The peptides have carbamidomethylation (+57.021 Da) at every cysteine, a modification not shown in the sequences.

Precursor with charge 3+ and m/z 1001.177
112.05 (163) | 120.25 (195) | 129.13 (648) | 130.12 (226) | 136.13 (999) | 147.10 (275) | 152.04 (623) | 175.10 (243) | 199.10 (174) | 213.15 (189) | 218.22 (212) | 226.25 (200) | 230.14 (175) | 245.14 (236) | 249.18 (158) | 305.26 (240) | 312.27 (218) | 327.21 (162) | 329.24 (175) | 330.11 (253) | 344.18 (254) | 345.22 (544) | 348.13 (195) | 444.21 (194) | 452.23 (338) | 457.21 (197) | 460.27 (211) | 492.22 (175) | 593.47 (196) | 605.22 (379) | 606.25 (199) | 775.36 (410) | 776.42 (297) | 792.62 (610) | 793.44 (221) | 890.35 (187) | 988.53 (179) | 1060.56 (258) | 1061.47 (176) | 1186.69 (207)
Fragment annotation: 147.10 y1; 218.22 y2; 305.26 y3; 452.23 y4; 988.53 y17++; 226.25 b2; 129.13 y1-H2O; 345.22 a3; 120.25 imm F; 136.13 imm Y
Putative IDs:
1. KPM(ox)VLVILDGYGYREEQQDNAIFSAK selected as M+1 (0.45)

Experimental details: The biological source of the sample is Escherichia coli. Clinical Escherichia coli and Klebsiella pneumoniae isolates were profiled by whole genome sequencing, broth microdilution susceptibility testing and shotgun proteomics to see which antimicrobial resistance proteins can be detected by LC-MS/MS and explain resistance to beta-lactams, aminoglycosides and fluoroquinolones. Protein abundances, including porins, were compared between resistant and susceptible isolates. Conditions of this sample: material: cell pellet; medium: Mueller-Hinton II broth; time: overnight culture. Protein cleavage by trypsin. Acquisition details: instrument Orbitrap Fusion Lumos, fragmentation HCD. Fragment masses are of low resolution, good to about 0.5 m/z.